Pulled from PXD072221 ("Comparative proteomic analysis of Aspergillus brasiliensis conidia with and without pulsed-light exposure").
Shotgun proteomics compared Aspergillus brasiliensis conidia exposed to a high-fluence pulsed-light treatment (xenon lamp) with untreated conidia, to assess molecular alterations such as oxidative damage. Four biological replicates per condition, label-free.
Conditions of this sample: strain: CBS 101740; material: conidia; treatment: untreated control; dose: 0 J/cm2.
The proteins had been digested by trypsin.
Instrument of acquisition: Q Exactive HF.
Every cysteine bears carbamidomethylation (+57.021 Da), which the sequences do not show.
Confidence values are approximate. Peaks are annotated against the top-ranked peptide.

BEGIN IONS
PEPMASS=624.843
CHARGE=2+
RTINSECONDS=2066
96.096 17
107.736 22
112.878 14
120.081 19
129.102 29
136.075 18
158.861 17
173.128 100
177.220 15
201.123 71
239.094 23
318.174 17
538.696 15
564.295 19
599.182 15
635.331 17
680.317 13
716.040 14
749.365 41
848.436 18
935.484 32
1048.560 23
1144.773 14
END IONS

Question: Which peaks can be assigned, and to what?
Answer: y1-H2O = 129.102, a2 = 173.128, b2 = 201.123, y7++ = 318.174, y6 = 564.295, y7 = 635.331, y8 = 749.365, y9 = 848.436, y10 = 935.484, y11 = 1048.560

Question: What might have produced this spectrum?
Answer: SILSVNAGSSSVK (confidence 0.99)

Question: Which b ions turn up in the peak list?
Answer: b2.

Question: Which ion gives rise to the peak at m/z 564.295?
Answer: The ion y6 accounts for m/z 564.295: the last 6 residues (GSSSVK), charge 1+.